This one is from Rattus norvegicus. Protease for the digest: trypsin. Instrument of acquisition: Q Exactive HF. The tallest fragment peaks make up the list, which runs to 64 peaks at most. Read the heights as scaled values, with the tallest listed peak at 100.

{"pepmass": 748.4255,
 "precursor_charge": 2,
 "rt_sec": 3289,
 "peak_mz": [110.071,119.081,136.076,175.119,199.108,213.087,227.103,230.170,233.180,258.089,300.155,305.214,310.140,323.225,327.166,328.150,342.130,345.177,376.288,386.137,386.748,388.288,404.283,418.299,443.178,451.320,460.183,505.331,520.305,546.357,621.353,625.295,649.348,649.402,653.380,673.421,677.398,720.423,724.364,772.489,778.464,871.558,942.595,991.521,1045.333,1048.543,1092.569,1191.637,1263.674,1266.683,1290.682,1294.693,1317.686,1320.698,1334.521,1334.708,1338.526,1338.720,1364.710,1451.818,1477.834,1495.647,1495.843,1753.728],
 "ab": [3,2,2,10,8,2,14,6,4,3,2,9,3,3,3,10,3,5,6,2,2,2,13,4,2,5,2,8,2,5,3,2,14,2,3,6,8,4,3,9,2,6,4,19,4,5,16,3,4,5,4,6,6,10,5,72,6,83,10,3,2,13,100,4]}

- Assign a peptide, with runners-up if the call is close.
  (tmtpro)-VTPAVVAYSER (99%)

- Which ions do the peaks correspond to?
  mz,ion
136.08,imm. Y
175.12,y1
305.21,tag ion
376.29,a1
404.28,b1
505.33,b2
625.30,y5
673.42,b4
724.36,y6
772.49,b5
871.56,b6
942.60,b7
991.52,y9
1092.57,y10
1495.84,p